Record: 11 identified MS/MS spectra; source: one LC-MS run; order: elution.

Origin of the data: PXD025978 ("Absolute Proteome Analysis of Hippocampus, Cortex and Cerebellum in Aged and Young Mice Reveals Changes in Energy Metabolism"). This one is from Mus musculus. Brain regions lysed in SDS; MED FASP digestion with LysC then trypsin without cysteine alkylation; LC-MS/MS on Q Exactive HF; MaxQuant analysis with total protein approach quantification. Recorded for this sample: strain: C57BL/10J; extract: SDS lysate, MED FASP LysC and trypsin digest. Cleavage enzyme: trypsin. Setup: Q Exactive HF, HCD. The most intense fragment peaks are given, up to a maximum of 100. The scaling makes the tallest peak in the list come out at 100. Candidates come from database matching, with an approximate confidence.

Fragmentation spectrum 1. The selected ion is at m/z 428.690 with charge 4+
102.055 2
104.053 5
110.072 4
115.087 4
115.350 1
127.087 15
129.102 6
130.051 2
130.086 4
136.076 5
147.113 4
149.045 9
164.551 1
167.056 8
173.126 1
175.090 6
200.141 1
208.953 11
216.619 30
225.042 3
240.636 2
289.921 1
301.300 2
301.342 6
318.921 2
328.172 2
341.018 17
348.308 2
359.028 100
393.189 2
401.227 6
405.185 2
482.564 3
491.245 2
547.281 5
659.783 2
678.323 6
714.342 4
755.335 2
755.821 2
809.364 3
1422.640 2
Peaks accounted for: 147.113 (y1 +K), 547.281 (y4 +DRE), 678.323 (y5 +M), 809.364 (y6 +M), 405.185 (y6²⁺), 755.335 (y12²⁺), 129.102 (y1-H2O), 130.086 (y1-NH3), 175.090 (a2), 102.055 (immonium E), 104.053 (immonium M)
Call: AMGNRPM(ox)EMMDREK
Reliability: 85%
Alternative assignments: AM(ox)GNRPMEMMDREK [5%]
The doubt is over which residue is modified.

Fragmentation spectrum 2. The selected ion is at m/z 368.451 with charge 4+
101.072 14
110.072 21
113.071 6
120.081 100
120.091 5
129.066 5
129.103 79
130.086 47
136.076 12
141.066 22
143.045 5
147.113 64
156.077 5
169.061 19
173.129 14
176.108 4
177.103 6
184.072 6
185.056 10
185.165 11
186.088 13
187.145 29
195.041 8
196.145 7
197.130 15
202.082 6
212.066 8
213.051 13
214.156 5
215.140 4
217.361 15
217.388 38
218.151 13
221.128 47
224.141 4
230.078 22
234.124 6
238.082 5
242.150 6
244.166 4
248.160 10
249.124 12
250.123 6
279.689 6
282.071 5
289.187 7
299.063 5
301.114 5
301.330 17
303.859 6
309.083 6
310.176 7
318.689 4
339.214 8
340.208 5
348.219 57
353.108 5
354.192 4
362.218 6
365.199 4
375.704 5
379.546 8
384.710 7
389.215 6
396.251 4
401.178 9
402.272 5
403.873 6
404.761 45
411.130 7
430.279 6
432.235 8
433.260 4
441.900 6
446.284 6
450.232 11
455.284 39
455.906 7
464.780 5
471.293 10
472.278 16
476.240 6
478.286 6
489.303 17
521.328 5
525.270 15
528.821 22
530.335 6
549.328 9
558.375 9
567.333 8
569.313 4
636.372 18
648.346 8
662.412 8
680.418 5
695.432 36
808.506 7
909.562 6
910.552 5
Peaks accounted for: 147.113 (y1 +K), 218.151 (y2 +A), 289.187 (y3 +A), 402.272 (y4 +L), 558.375 (y5 +R), 279.689 (y5²⁺), 695.432 (y6 +H), 348.219 (y6²⁺), 404.761 (y7²⁺ +I), 909.562 (y8 +T), 455.284 (y8²⁺), 303.859 (y8³⁺), 528.821 (y9²⁺ +F), 186.088 (b2 +AN), 301.114 (b3 +D), 129.103 (y1-H2O), 130.086 (y1-NH3), 396.251 (y7-NH3²⁺), 446.284 (y8-H2O²⁺), 169.061 (b2-NH3), 187.145 (internal TI-CO), 197.130 (internal TI-H2O), 202.082 (internal ND-CO), 215.140 (internal TI), 221.128 (internal FT-CO), 230.078 (internal ND), 249.124 (internal FT), 478.286 (internal HRLA), 110.072 (immonium H), 120.081 (immonium F)
Call: ANDNFTIHRLAAK
Reliability: 99%

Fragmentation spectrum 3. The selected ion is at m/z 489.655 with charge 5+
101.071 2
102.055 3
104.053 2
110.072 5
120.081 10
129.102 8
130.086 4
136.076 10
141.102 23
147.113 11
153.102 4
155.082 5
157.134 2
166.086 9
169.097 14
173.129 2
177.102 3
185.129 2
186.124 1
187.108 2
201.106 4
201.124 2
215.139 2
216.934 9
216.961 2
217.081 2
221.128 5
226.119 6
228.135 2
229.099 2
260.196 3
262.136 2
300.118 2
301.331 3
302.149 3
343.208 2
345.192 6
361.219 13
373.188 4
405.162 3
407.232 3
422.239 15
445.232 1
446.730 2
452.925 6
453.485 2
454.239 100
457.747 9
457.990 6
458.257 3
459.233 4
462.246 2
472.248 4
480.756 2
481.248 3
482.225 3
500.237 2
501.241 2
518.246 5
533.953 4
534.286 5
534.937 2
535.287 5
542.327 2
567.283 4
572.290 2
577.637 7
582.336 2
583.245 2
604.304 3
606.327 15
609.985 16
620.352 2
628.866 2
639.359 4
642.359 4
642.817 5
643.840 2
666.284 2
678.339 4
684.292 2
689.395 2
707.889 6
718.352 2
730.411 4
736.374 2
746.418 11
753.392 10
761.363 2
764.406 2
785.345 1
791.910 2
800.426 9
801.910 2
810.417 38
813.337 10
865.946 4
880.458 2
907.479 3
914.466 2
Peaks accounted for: 147.113 (y1 +K), 582.336 (y9²⁺), 639.359 (y10²⁺ +N), 707.889 (y11²⁺ +H), 800.426 (y13²⁺ +GQ), 533.953 (y13³⁺), 865.946 (y14²⁺ +M), 577.637 (y14³⁺), 914.466 (y15²⁺ +P), 609.985 (y15³⁺), 201.124 (b2 +IS), 518.246 (b5 +TTD), 129.102 (y1-H2O), 130.086 (y1-NH3), 791.910 (y13-NH3²⁺), 500.237 (b5-H2O), 173.129 (a2), 101.071 (immonium Q), 104.053 (immonium M), 110.072 (immonium H), 120.081 (immonium F), 534.286 (y13³⁺ 13C)
Call: ISTTDVPMGQHNFQNRTLRTK
Reliability: 90%

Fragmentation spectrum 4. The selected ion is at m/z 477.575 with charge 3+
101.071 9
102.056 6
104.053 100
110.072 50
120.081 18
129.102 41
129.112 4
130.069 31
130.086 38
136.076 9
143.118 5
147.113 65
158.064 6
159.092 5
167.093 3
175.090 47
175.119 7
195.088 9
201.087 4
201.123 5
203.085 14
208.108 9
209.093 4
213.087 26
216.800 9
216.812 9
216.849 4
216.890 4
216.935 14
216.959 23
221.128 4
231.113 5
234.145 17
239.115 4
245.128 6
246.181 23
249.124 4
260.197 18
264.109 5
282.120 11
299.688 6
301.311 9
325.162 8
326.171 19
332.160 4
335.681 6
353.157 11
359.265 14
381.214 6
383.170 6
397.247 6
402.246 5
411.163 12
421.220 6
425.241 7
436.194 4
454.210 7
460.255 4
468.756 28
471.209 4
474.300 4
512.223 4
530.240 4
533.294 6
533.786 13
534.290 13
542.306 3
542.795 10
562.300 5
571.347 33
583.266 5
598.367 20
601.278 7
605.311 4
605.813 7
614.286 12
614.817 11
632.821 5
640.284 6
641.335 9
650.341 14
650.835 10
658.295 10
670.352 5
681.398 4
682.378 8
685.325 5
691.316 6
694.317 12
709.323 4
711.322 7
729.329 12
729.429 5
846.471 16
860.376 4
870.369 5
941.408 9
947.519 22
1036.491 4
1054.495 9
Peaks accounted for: 147.113 (y1 +K), 246.181 (y2 +V), 359.265 (y3 +L), 474.300 (y4 +D), 571.347 (y5 +P), 846.471 (y7 +FQ), 947.519 (y8 +T), 542.795 (y9²⁺ +H), 614.817 (y11²⁺ +SG), 650.341 (y12²⁺ +A), 203.085 (b2 +MA), 860.376 (b8), 129.102 (y1-H2O), 130.086 (y1-NH3), 681.398 (y6-H2O), 682.378 (y6-NH3), 533.786 (y9-H2O²⁺), 562.300 (y10-H2O²⁺), 605.813 (y11-H2O²⁺), 641.335 (y12-H2O²⁺), 175.090 (a2), 167.093 (internal GH-CO), 195.088 (internal GH), 213.087 (internal PD), 221.128 (internal TF-CO), 231.113 (internal TF-H2O), 239.115 (internal HT), 249.124 (internal TF), 264.109 (internal SGH-H2O), 282.120 (internal SGH), 326.171 (internal PDL), 353.157 (internal ASGH), 383.170 (internal SGHT), 425.241 (internal PDLV), 101.071 (immonium Q), 104.053 (immonium M), 110.072 (immonium H), 120.081 (immonium F), 534.290 (y9-H2O²⁺ 13C)
Call: MASGHTFQPDLVK
Reliability: 99%

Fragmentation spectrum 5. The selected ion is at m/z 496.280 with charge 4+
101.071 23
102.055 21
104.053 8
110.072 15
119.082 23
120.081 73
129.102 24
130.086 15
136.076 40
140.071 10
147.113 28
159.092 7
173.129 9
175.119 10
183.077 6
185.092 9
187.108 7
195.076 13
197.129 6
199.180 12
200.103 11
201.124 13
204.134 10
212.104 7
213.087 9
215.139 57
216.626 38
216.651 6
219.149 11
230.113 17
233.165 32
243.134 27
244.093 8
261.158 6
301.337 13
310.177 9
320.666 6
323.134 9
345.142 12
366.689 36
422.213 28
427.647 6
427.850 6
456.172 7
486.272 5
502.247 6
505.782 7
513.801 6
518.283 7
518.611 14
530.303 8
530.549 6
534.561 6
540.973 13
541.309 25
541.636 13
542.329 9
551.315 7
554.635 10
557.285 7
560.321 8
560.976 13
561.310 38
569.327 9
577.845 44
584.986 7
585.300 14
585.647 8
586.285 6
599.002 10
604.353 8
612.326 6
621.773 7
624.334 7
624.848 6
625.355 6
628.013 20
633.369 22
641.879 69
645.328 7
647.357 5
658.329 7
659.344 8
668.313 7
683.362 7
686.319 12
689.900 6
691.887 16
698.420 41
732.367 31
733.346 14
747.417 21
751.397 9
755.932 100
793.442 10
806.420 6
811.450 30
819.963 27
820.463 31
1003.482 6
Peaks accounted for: 147.113 (y1 +K), 542.329 (y8²⁺), 577.845 (y9²⁺ +A), 641.879 (y10²⁺ +Q), 698.420 (y11²⁺ +I), 755.932 (y12²⁺ +D), 819.963 (y13²⁺ +Q), 243.134 (b2 +IE), 129.102 (y1-H2O), 130.086 (y1-NH3), 633.369 (y10-NH3²⁺), 689.900 (y11-NH3²⁺), 747.417 (y12-NH3²⁺), 811.450 (y13-NH3²⁺), 215.139 (a2), 345.142 (internal TQD), 101.071 (immonium Q), 102.055 (immonium E), 110.072 (immonium H), 120.081 (immonium F), 820.463 (y13²⁺ 13C)
Call: IETQDIQALRFHRNLK
Reliability: 99%

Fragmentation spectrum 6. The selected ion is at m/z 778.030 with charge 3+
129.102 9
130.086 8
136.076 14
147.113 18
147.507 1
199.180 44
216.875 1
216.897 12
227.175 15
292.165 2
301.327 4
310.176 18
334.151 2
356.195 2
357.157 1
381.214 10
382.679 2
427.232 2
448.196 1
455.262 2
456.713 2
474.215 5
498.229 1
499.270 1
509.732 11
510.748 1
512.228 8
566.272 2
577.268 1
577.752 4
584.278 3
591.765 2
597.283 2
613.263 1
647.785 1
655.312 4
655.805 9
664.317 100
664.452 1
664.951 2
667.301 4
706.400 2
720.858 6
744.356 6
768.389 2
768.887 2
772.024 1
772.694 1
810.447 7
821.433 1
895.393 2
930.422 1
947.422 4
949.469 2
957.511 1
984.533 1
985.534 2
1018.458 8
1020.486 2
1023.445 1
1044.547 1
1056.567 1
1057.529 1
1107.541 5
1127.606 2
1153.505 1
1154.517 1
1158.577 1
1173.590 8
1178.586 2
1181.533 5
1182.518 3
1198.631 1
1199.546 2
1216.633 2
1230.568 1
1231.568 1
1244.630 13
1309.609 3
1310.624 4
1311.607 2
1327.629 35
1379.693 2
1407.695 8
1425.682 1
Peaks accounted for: 147.113 (y1 +K), 706.400 (y6), 821.433 (y7 +D), 949.469 (y8 +Q), 1107.541 (y10 +SA), 1178.586 (y11 +A), 1309.609 (y12 +M), 655.312 (y12²⁺), 667.301 (b5), 334.151 (b5²⁺), 382.679 (b6²⁺ +P), 895.393 (b7 +M), 448.196 (b7²⁺), 1023.445 (b8 +Q), 512.228 (b8²⁺), 577.752 (b9²⁺ +M), 613.263 (b10²⁺ +A), 129.102 (y1-H2O), 130.086 (y1-NH3), 647.785 (b11-H2O²⁺), 772.024 (parent-H2O³⁺), 1310.624 (y12 13C)
Call: (ac)-MRHEAPMQMASAQDARFGQK
Reliability: 90%
Probably co-isolated: IIPGSRADFSEAYK, charge 2, m/z 777.40; its peaks: 227.175 (b2), 310.176 (y2), 381.214 (y3), 597.283 (y5), 744.356 (y6), 810.447 (b8), 930.422 (y8), 957.511 (b9), 1044.547 (b10), 1173.590 (b11), 1230.568 (y11), 1244.630 (b12), 1327.629 (y12)

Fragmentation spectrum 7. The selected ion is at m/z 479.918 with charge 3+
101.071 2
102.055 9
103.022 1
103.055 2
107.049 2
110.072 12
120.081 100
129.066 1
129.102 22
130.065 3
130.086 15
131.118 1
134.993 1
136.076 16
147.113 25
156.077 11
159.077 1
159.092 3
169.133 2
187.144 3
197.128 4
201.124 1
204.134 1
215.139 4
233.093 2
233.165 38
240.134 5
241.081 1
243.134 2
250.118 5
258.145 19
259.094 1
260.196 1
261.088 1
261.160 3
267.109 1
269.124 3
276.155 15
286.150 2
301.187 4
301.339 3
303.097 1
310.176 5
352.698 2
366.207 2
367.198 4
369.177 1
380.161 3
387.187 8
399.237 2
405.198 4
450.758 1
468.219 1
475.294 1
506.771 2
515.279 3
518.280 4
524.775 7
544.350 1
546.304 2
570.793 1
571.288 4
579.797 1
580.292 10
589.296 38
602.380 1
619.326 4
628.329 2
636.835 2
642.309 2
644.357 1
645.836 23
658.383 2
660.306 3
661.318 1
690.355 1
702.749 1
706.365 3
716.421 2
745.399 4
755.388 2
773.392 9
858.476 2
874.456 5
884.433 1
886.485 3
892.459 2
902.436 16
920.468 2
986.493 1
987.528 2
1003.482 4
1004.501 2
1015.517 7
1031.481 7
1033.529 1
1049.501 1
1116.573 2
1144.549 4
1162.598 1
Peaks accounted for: 147.113 (y1 +K), 276.155 (y2 +E), 405.198 (y3 +E), 518.280 (y4 +L), 619.326 (y5 +T), 706.365 (y6 +S), 524.775 (y8²⁺ +RW), 589.296 (y9²⁺ +E), 645.836 (y10²⁺ +I), 261.160 (b2 +FI), 546.304 (b4 +ER), 920.468 (b7 +WST), 1162.598 (b9 +LE), 129.102 (y1-H2O), 130.086 (y1-NH3), 258.145 (y2-H2O), 387.187 (y3-H2O), 580.292 (y9-H2O²⁺), 636.835 (y10-H2O²⁺), 233.165 (a2), 187.144 (internal TL-CO), 197.128 (internal TL-H2O), 215.139 (internal TL), 241.081 (internal EE-H2O), 243.134 (internal IE), 259.094 (internal EE), 286.150 (internal ER), 399.237 (internal IER), 102.055 (immonium E), 120.081 (immonium F), 159.092 (immonium W)
Call: FIERWSTLEEK
Reliability: 99%

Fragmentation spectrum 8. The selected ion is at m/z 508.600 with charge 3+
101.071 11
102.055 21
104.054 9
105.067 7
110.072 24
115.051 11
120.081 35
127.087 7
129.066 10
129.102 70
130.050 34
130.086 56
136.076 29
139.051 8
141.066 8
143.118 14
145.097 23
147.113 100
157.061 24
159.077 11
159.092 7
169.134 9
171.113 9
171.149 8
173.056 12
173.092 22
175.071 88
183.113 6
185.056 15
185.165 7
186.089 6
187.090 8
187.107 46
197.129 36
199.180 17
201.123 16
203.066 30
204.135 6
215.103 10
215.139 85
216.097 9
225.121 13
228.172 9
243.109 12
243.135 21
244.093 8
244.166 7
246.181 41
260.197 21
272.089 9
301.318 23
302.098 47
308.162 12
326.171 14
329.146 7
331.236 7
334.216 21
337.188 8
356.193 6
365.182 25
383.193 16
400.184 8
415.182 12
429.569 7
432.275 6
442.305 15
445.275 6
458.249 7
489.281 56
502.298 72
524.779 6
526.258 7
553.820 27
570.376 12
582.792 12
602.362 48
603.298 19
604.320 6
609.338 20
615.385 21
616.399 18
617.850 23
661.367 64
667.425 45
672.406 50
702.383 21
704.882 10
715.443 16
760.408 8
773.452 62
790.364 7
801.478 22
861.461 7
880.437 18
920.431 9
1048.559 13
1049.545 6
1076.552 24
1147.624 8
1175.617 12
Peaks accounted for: 147.113 (y1 +K), 246.181 (y2 +V), 442.305 (y4 +PV), 553.820 (y9²⁺), 617.850 (y10²⁺ +Q), 661.367 (y11²⁺ +S), 704.882 (y12²⁺ +S), 203.066 (b2 +DS), 129.102 (y1-H2O), 130.086 (y1-NH3), 228.172 (y2-H2O), 609.338 (y10-NH3²⁺), 185.056 (b2-H2O), 272.089 (b3-H2O), 175.071 (a2), 760.408 (internal PRFYPV), 101.071 (immonium Q), 120.081 (immonium F), 136.076 (immonium Y)
Call: DSSQTPRFYPVVK
Reliability: 99%
Probably co-isolated: DGEIIGLSGR, charge 2, m/z 508.77; its peaks: 173.056 (b2), 302.098 (b3), 415.182 (b4), 489.281 (y5), 602.362 (y6), 715.443 (y7)

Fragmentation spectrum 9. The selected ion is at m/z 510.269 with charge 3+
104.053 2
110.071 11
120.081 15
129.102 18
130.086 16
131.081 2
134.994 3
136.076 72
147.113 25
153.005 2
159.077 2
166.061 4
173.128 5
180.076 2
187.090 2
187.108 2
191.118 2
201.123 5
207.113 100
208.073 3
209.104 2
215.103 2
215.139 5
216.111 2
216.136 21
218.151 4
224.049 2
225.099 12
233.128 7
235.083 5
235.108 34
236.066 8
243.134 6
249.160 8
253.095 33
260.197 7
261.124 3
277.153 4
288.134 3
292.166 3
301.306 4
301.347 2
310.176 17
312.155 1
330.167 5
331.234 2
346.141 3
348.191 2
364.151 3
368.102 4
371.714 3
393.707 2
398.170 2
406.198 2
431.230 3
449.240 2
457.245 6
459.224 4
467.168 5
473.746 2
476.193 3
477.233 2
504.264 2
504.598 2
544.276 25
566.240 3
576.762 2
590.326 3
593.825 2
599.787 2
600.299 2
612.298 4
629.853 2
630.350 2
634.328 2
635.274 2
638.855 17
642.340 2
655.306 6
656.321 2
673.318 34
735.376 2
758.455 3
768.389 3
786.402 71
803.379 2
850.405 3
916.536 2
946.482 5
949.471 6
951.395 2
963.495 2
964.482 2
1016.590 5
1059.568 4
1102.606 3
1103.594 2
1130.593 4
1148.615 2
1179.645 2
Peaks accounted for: 147.113 (y1 +K), 218.151 (y2 +A), 331.234 (y3 +L), 1016.590 (y8), 1179.645 (y9 +Y), 590.326 (y9²⁺), 638.855 (y10²⁺ +P), 253.095 (b2 +DH), 599.787 (b9²⁺), 656.321 (b10²⁺ +L), 129.102 (y1-H2O), 130.086 (y1-NH3), 201.123 (y2-NH3), 629.853 (y10-H2O²⁺), 630.350 (y10-NH3²⁺), 235.083 (b2-H2O), 225.099 (a2), 504.264 (parent-H2O³⁺), 504.598 (parent-NH3³⁺), 110.071 (immonium H), 136.076 (immonium Y)
Call: DHPYTWRIELAK
Reliability: 99%
Probably co-isolated: AYLESFYK, charge 2, m/z 510.75; its peaks: 235.108 (b2), 310.176 (y2), 348.191 (b3), 457.245 (y3), 477.233 (b4), 544.276 (y4), 673.318 (y5), 786.402 (y6), 949.471 (y7)

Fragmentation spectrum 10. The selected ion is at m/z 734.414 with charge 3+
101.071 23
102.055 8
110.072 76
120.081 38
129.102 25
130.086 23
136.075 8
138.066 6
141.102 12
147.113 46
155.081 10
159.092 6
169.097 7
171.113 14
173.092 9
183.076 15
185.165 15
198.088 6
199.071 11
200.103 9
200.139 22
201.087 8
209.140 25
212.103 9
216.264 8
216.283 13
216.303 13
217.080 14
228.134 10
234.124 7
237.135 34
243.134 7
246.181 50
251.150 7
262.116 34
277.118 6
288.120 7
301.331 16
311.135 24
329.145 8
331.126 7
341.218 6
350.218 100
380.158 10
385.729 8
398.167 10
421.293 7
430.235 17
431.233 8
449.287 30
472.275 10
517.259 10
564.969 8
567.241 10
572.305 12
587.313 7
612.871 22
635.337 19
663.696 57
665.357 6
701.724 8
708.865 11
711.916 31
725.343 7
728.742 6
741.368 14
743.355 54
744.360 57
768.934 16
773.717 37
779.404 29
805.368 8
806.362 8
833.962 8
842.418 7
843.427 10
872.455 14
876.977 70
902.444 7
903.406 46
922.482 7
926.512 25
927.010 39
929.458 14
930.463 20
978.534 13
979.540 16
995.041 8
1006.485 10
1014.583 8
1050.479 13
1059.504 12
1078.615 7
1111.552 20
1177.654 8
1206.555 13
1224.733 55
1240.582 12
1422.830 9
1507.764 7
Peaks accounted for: 147.113 (y1 +K), 246.181 (y2 +V), 472.275 (y4 +PE), 1224.733 (y11), 612.871 (y11²⁺), 1422.830 (y13 +PT), 711.916 (y13²⁺), 768.934 (y14²⁺ +N), 876.977 (y16²⁺ +SE), 926.512 (y17²⁺ +V), 995.041 (y18²⁺ +H), 663.696 (y18³⁺), 350.218 (b3 +VLH), 449.287 (b4 +V), 665.357 (b6 +SE), 779.404 (b7 +N), 978.534 (b18²⁺), 129.102 (y1-H2O), 130.086 (y1-NH3), 185.165 (a2), 421.293 (a4), 728.742 (parent-NH3³⁺), 331.126 (internal SEN), 102.055 (immonium E), 110.072 (immonium H), 927.010 (y17²⁺ 13C)
Call: VLHVSENPTPLTVRVSPEVK
Reliability: 99%

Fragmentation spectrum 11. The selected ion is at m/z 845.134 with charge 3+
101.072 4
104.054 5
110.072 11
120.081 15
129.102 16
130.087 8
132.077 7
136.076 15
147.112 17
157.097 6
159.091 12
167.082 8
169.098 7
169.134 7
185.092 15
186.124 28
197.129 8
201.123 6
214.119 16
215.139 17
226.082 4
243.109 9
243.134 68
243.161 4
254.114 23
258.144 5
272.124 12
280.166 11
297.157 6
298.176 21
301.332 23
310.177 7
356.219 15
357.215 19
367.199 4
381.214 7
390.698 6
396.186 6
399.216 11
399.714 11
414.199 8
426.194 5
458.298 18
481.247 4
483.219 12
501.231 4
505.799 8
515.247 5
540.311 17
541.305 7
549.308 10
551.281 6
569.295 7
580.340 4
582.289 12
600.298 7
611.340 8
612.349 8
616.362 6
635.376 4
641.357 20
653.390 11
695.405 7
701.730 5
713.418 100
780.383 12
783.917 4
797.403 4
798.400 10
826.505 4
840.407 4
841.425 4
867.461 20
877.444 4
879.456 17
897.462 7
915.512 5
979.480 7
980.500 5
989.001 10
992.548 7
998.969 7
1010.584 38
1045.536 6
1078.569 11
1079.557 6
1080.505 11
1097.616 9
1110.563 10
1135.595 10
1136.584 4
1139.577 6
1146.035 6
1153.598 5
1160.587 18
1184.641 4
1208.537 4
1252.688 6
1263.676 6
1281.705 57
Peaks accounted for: 147.112 (y1 +K), 458.298 (y4 +PTL), 616.362 (y6 +GT), 713.418 (y7 +P), 357.215 (y7²⁺), 826.505 (y8 +I), 1010.584 (y10 +PS), 505.799 (y10²⁺), 1097.616 (y11 +S), 549.308 (y11²⁺), 1184.641 (y12 +S), 1281.705 (y13 +P), 641.357 (y13²⁺), 243.134 (b2 +IE), 356.219 (b3 +I), 653.390 (b6 +PVT), 1153.598 (b11), 1252.688 (b12 +V), 129.102 (y1-H2O), 130.087 (y1-NH3), 695.405 (y7-H2O), 540.311 (y11-H2O²⁺), 1263.676 (y13-H2O), 635.376 (b6-H2O), 1135.595 (b11-H2O), 1136.584 (b11-NH3), 215.139 (a2), 157.097 (internal PS-CO), 167.082 (internal PS-H2O), 169.134 (internal PV-CO), 185.092 (internal PS), 197.129 (internal PV), 201.123 (internal VT), 254.114 (internal PSS-H2O), 272.124 (internal PSS), 280.166 (internal PVT-H2O), 298.176 (internal PVT), 414.199 (internal PTSQ), 501.231 (internal PTSQS), 569.295 (internal PSSPSI), 600.298 (internal PTSQSV), 101.072 (immonium Q)
Call: IEIPVTPTSQSVPSSPSIPGTPTLK
Reliability: 99%